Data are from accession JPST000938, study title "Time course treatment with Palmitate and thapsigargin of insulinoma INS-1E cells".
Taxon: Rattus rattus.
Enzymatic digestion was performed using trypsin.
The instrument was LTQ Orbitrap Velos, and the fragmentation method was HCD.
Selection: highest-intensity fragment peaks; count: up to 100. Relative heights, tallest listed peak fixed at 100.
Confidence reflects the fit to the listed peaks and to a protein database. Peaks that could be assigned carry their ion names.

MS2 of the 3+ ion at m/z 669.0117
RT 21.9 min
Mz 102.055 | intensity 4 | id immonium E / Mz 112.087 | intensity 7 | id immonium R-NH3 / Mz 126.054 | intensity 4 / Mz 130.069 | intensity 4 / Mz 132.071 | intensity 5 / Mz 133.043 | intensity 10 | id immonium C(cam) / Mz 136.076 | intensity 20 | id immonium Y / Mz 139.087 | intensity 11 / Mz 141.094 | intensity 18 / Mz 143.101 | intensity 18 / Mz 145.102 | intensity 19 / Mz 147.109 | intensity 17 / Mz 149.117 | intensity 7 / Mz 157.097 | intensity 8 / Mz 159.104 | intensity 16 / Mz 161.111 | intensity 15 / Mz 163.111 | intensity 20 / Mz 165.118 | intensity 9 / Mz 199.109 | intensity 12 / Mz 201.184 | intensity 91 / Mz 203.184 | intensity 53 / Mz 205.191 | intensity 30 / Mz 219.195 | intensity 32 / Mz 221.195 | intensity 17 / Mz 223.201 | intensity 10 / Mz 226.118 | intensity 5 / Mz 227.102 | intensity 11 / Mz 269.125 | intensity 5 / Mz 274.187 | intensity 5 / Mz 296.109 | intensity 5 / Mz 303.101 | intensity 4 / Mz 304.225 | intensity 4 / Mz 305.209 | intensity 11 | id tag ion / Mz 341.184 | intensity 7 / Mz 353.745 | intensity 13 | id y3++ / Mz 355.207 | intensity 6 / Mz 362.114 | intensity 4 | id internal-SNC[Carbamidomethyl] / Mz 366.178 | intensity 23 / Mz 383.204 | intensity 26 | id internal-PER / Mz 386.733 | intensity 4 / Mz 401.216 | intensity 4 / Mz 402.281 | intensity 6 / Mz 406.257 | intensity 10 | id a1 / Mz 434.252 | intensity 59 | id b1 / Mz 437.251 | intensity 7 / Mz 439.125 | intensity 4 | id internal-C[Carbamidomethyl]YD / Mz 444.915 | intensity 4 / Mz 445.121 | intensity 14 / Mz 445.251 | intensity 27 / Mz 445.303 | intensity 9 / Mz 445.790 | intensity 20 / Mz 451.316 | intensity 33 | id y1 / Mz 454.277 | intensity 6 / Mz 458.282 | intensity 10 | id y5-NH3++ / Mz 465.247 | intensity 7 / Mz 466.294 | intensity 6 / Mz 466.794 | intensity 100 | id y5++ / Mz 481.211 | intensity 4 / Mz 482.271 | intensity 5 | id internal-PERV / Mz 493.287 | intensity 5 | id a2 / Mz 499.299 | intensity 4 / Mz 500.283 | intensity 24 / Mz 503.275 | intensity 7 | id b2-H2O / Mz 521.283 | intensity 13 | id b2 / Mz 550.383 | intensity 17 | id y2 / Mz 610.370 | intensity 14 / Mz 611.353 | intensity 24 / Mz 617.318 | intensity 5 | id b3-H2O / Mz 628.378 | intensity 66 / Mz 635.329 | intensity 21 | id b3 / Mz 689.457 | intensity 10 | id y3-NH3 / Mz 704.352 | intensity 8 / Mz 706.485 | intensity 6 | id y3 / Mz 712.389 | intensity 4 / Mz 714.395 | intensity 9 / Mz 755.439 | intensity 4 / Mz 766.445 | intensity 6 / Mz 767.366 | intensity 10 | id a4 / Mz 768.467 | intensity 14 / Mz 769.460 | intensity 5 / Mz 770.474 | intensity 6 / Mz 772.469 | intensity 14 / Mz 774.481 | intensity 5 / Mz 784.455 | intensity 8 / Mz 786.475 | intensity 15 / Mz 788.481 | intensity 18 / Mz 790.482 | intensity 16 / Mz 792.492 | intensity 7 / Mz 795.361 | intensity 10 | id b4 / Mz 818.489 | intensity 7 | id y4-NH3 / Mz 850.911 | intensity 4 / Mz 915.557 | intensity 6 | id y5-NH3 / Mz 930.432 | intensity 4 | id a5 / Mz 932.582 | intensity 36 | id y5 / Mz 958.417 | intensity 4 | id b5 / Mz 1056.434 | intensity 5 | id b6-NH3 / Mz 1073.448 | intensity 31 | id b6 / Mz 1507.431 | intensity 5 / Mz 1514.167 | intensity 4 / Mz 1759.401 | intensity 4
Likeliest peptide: [iTRAQ8plex]-ESNC[Carbamidomethyl]YDPERVK[iTRAQ8plex] - 99%
Modifications: an iTRAQ 8-plex tag on the N-terminus, carbamidomethylation on C4 and an iTRAQ 8-plex tag on K11
Precursor error: -3.2 ppm
Intensity explained: 36%
Backbone bonds with an ion: 9 of 10
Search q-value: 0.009
Observed mass: 2004.013 Da
Order not shown by the fragments: P7-E8